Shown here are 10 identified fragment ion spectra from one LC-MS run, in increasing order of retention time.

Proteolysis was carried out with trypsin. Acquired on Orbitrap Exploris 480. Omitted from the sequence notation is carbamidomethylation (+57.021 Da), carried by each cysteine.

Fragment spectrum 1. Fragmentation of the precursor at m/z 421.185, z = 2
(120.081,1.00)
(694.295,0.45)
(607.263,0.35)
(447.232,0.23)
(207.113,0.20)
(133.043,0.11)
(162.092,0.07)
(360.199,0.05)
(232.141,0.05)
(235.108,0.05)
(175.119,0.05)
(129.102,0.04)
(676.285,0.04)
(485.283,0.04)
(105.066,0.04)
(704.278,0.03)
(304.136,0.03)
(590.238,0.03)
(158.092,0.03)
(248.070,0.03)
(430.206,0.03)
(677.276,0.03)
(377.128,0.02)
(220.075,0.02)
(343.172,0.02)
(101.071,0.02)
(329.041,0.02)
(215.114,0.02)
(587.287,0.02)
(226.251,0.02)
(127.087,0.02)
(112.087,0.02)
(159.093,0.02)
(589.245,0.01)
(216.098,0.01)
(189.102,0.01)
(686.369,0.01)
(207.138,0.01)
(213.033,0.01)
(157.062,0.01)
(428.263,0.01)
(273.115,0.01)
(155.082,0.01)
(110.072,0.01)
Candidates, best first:
- FSCSQGR (confidence 0.99)
Measured neutral mass: 840.355 Da
Peak annotations: imm(Q) (101.071); imm(R-NH3) (112.087); imm(F) (120.081); imm(C(cam)) (133.043); y1-NH3 (158.092); y1 (175.119); a2 (207.113); y2-NH3 (215.114); int. SQ (216.098); int. SC-CO (220.075); y2 (232.141); b2 (235.108); int. SC (248.070); y5++ (304.136); y3-NH3 (343.172); y3 (360.199); b3-H2O (377.128); y4-NH3 (430.206); y4 (447.232); y5-NH3 (590.238); y5 (607.263); y6-H2O (676.285); y6 (694.295)

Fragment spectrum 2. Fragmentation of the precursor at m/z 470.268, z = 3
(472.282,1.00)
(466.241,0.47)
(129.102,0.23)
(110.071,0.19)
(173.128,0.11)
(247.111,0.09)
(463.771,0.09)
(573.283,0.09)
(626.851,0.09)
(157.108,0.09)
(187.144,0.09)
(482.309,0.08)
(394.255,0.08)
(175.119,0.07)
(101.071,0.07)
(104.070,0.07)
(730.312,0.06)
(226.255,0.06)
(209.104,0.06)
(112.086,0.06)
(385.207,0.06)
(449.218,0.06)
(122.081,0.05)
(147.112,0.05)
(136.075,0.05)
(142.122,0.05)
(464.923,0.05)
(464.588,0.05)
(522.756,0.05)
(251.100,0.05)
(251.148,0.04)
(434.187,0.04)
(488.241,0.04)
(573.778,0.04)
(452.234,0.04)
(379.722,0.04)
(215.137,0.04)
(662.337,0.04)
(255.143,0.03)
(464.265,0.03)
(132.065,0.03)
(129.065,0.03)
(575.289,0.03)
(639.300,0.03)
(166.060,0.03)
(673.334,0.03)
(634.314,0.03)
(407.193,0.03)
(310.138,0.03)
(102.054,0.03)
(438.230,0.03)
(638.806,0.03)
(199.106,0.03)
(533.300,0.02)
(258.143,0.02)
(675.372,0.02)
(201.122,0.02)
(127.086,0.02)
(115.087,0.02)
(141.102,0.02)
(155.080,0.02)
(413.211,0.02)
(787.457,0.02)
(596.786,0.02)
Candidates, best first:
- RPPDPAHRPLPR (confidence 0.90)
Measured neutral mass: 1407.782 Da
Peak annotations: imm(H) (110.071); imm(R-NH3) (112.086); y1-H2O (157.108); y1 (175.119); int. AH (209.104); y2-NH3 (255.143); int. PPD (310.138); y6-NH3++ (379.722); int. PPDP (407.193); b4-NH3 (449.218); y8-NH3++ (463.771); precursor-H2O+++ (464.265); precursor-NH3+++ (464.588); precursor-NH3+++ 13C (464.923); b4 (466.241); y8++ (472.282); y4 (482.309); y11++ (626.851)

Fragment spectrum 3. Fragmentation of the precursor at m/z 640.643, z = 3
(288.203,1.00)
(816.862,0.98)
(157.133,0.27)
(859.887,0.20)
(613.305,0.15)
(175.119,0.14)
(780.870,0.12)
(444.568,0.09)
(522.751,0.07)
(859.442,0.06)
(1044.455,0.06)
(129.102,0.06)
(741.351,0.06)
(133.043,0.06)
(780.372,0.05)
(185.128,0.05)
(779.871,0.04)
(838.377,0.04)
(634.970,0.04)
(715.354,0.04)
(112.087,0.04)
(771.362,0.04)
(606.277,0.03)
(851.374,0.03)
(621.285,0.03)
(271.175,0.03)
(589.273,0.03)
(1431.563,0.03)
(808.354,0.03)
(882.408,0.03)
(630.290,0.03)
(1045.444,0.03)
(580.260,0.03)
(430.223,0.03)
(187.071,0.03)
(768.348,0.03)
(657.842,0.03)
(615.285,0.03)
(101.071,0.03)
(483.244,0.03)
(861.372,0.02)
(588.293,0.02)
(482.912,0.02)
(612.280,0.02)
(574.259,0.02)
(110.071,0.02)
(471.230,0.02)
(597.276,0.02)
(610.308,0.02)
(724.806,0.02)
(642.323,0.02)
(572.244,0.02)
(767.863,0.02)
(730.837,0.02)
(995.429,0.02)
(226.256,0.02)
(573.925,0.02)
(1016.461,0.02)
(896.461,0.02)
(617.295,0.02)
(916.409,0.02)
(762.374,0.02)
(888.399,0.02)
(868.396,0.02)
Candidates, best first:
- AICEDRNGQPYRGDLR (confidence 0.90)
Measured neutral mass: 1918.907 Da
Peak annotations: imm(Q) (101.071); imm(R-NH3) (112.087); imm(C(cam)) (133.043); a2 (157.133); y1 (175.119); b2 (185.128); y2-NH3 (271.175); y2 (288.203); y7-NH3++ (430.223); y10++ (588.293); int. PYRGD (589.273); precursor-NH3+++ (634.970); y11-NH3++ (657.842); y12-NH3++ (715.354); b12++ (730.837); y13-NH3++ (779.871); y13-NH3++ 13C (780.372); b14-NH3++ (808.354); b14++ (816.862); y7-NH3 (859.442); y14-NH3++ (859.887); y14++ (868.396); a9 (1016.461); b9 (1044.455)

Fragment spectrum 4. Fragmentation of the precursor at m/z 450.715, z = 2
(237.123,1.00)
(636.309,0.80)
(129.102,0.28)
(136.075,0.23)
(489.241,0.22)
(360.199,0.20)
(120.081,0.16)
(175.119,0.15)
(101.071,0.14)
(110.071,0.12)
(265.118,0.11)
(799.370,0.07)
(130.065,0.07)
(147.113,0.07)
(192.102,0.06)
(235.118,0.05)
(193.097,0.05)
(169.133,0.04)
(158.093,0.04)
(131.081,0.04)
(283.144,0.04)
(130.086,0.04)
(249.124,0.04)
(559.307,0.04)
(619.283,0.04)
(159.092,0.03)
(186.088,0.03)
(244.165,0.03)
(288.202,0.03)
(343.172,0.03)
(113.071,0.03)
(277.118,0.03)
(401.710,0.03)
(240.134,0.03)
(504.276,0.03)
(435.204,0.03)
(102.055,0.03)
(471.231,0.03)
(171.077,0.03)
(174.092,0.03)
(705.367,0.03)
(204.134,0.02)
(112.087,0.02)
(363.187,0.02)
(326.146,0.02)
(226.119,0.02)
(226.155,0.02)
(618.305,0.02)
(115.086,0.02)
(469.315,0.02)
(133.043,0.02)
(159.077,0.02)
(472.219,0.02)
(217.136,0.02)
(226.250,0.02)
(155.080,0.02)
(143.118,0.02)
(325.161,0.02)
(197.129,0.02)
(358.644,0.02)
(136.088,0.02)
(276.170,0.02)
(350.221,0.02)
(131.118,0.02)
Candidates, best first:
- TYFEGQR (confidence 0.99)
Measured neutral mass: 899.415 Da
Peak annotations: imm(Q) (101.071); imm(E) (102.055); imm(R-NH3) (112.087); imm(F) (120.081); imm(Y) (136.075); y1-NH3 (158.093); y1 (175.119); int. GQ (186.088); a2 (237.123); int. FE-CO (249.124); b2 (265.118); int. FE (277.118); y3-NH3 (343.172); y3 (360.199); y4-H2O (471.231); y4-NH3 (472.219); y4 (489.241); y5-H2O (618.305); y5-NH3 (619.283); y5 (636.309); y6 (799.370)

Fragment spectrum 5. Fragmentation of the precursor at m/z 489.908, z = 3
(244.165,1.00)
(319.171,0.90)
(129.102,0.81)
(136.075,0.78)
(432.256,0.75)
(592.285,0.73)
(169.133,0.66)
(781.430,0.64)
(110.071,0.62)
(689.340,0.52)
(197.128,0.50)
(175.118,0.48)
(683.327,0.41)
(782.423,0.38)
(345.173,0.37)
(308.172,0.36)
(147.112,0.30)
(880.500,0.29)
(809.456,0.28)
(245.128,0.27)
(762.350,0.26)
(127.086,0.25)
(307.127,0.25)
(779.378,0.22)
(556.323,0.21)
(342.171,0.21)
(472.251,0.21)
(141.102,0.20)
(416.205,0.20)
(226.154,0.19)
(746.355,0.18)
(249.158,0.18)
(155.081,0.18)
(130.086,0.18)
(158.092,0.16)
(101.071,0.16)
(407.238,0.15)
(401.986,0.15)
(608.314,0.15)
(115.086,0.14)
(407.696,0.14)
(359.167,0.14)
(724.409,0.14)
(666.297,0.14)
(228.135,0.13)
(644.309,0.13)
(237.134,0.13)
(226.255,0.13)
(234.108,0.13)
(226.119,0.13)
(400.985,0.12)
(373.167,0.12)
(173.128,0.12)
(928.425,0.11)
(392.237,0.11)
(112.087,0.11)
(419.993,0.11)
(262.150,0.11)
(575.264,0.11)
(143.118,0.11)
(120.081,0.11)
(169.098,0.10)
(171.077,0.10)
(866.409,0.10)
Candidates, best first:
- GLHVSNNGPCLGSR (confidence 0.99)
Measured neutral mass: 1466.702 Da
Peak annotations: imm(H) (110.071); imm(R-NH3) (112.087); a2 (143.118); y1-NH3 (158.092); y1 (175.118); y2 (262.150); b3 (308.172); y3 (319.171); y6++ (345.173); b4 (407.238); y4 (432.256); y5-NH3 (575.264); y5 (592.285); b6 (608.314); y6 (689.340); y7 (746.355); b8-NH3 (762.350); b8 (779.378)

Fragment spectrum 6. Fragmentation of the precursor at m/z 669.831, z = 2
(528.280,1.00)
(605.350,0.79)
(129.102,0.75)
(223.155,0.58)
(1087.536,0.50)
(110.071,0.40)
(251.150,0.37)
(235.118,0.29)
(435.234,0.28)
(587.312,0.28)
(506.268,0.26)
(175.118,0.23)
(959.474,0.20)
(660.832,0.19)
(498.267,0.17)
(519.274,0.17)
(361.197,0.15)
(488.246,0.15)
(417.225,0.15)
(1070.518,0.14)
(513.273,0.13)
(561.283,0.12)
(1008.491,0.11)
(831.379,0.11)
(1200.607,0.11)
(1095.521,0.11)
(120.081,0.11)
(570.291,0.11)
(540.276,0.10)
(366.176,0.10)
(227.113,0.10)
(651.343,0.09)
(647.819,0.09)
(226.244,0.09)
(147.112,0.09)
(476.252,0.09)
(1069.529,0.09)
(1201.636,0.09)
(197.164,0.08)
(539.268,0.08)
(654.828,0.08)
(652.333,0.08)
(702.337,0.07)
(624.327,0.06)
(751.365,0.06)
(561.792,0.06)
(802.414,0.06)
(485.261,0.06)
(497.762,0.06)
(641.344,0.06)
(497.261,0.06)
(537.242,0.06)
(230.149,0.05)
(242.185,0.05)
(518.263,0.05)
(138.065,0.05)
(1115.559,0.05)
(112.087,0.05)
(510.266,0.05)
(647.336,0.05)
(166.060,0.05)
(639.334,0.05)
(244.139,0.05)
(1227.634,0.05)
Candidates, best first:
- SRSPFQVTTCR (confidence 0.90)
Measured neutral mass: 1337.647 Da
Peak annotations: imm(R-NH3) (112.087); imm(F) (120.081); y1 (175.118); b2-NH3 (227.113); b2 (244.139); y4 (537.242); b7 (802.414); y8 (1008.491); y9 (1095.521)
Likely interfering peptide: HIQKEDVPSER, 2+, precursor 669.34. Ions: b2 (251.150); y4 (488.246); y5 (587.312); y6 (702.337); b6 (751.365); y7 (831.379); y8 (959.474); y9 (1087.536)

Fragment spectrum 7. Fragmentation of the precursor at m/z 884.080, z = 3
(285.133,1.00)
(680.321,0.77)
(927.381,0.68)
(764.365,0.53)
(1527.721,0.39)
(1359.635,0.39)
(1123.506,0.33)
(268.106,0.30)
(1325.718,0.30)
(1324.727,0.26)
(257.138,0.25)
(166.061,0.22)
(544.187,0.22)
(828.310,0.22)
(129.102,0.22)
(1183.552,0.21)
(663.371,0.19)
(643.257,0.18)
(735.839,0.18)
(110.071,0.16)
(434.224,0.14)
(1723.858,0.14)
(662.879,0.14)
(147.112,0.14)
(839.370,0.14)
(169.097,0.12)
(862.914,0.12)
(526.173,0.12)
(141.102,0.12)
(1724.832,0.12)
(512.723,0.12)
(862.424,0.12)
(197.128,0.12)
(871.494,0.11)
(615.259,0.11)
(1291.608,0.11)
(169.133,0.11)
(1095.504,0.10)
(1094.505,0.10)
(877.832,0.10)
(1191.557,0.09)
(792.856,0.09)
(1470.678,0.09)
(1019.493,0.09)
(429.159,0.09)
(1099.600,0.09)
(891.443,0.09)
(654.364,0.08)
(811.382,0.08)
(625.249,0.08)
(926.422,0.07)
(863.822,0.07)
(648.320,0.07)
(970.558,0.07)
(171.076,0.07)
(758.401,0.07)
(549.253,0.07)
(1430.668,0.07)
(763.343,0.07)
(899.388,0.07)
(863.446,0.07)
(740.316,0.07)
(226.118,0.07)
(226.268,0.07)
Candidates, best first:
- FHPDTDDVPVPAPAGDQKDVDASEK (confidence 0.99)
Measured neutral mass: 2649.218 Da
Peak annotations: imm(H) (110.071); y1-H2O (129.102); int. PA-CO (141.102); y1 (147.112); int. PA (169.097); int. VP-CO (169.133); int. VP (197.128); int. PAG (226.118); a2 (257.138); b2 (285.133); int. PDTD (429.159); y4 (434.224); b9++ (512.723); int. PDTDD (544.187); y5 (549.253); int. PDTDDV (643.257); y6 (648.320); y13++ (680.321); y7 (763.343); y15++ (764.365); b7 (828.310); y17++ (862.424); y8 (891.443); a8 (899.388); b8 (927.381); y9 (1019.493); a10 (1095.504); b10 (1123.506); y23++ (1183.552); y11 (1191.557); b12 (1291.608); y13 (1359.635); y14 (1430.668); y15 (1527.721); y17 (1723.858)

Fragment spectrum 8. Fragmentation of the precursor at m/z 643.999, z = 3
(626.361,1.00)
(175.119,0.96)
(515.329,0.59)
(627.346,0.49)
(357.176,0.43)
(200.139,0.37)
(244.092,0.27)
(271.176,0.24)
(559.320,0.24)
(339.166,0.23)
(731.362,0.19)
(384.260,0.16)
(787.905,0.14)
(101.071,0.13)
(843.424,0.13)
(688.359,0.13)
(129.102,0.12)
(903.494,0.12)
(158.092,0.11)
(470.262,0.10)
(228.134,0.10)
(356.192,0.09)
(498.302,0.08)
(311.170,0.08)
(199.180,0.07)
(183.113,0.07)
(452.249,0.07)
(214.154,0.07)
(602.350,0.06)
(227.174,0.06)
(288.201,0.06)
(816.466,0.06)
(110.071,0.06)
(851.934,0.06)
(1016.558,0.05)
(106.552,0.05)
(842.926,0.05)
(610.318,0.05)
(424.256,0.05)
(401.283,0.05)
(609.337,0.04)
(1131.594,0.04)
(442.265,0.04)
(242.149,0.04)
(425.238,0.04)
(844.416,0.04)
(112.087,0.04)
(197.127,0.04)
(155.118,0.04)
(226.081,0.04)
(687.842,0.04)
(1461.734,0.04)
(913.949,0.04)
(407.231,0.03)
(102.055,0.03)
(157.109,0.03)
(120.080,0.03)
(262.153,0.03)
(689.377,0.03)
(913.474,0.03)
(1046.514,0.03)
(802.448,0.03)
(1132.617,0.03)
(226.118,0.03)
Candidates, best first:
- NLQISNEDLSKEPSISR (confidence 0.99)
Measured neutral mass: 1928.975 Da
Peak annotations: imm(Q) (101.071); imm(E) (102.055); imm(R-NH3) (112.087); y1-H2O (157.109); y1-NH3 (158.092); y1 (175.119); a2 (200.139); b2 (228.134); y2 (262.153); b3-NH3 (339.166); b3 (356.192); int. LQIS (442.265); y8++ (452.249); y5 (559.320); y12++ (687.842); y6 (688.359); y13++ (731.362); y14++ (787.905); y7 (816.466); y15-H2O++ (842.926); y15-NH3++ (843.424); y15++ (851.934); y8 (903.494); y9 (1016.558); y10 (1131.594); y13 (1461.734)

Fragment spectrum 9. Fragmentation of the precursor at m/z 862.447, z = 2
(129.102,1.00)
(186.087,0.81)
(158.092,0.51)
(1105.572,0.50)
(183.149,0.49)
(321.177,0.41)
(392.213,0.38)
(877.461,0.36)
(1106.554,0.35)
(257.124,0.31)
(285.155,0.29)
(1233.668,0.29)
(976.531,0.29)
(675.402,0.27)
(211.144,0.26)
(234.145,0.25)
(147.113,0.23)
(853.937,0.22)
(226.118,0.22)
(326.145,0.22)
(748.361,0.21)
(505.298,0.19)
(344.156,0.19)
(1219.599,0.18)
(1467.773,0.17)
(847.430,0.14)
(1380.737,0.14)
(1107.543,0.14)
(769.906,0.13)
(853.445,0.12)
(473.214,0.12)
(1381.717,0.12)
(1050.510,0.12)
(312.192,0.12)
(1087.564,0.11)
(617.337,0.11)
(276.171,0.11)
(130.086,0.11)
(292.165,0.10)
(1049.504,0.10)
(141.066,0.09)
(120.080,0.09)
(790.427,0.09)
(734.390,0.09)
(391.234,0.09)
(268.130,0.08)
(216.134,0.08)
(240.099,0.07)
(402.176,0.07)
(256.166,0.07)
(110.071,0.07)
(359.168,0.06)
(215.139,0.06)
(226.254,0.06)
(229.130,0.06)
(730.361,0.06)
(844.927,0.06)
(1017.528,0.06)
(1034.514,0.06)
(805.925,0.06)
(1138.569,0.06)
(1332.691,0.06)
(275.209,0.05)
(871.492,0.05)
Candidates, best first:
- NAASFKEVSDGLLASSK (confidence 0.99)
Measured neutral mass: 1722.879 Da
Peak annotations: imm(F) (120.080); y1-H2O (129.102); y1-NH3 (130.086); y1 (147.113); a2 (158.092); b2 (186.087); y2-H2O (216.134); a3 (229.130); y2 (234.145); b3-NH3 (240.099); b3 (257.124); int. FK (276.171); y3 (321.177); b4-H2O (326.145); b4 (344.156); y4 (392.213); b5-H2O (473.214); y5 (505.298); y12++ (617.337); y7 (675.402); y14++ (734.390); b7 (748.361); y15++ (769.906); y8 (790.427); b8 (847.430); precursor-H2O++ (853.445); precursor-NH3++ (853.937); y9 (877.461); y10 (976.531); y11-H2O (1087.564); y11 (1105.572); b12 (1219.599); y12 (1233.668); y13 (1380.737); y14 (1467.773)

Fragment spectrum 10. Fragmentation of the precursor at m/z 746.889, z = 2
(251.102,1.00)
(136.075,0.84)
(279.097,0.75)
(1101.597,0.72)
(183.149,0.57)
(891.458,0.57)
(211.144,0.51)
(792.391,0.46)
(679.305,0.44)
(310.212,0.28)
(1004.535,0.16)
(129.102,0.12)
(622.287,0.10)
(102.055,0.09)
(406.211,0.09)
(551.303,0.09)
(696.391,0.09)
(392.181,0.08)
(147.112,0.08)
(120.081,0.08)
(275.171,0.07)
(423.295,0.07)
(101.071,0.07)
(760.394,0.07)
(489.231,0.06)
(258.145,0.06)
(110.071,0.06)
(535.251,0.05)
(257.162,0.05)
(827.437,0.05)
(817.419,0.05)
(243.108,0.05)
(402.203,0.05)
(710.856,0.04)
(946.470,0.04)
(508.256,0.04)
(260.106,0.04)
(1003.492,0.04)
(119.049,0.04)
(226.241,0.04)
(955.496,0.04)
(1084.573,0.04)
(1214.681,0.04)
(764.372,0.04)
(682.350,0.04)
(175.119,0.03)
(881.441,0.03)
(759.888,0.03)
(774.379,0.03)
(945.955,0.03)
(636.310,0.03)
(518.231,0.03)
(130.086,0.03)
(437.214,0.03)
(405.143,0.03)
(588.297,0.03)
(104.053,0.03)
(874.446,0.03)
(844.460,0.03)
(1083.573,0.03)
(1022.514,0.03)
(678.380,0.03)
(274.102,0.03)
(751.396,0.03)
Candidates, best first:
- DYLPIVLGSEMQK (confidence 0.99)
Measured neutral mass: 1491.763 Da
Peak annotations: imm(Q) (101.071); imm(E) (102.055); imm(M) (104.053); y1-H2O (129.102); y1-NH3 (130.086); imm(Y) (136.075); y1 (147.112); int. LP-CO (183.149); int. LP (211.144); a2 (251.102); y2-H2O (257.162); y2-NH3 (258.145); int. MQ (260.106); int. GSE (274.102); y2 (275.171); b2 (279.097); int. PIV (310.212); b3 (392.181); int. GSEM (405.143); y3 (406.211); int. LPIV (423.295); b4 (489.231); y4-NH3 (518.231); y4 (535.251); y10++ (551.303); y5 (622.287); y6 (679.305); y7-H2O (774.379); y7 (792.391); y8 (891.458); y9 (1004.535); y10-H2O (1083.573); y10-NH3 (1084.573); y10 (1101.597); y11 (1214.681)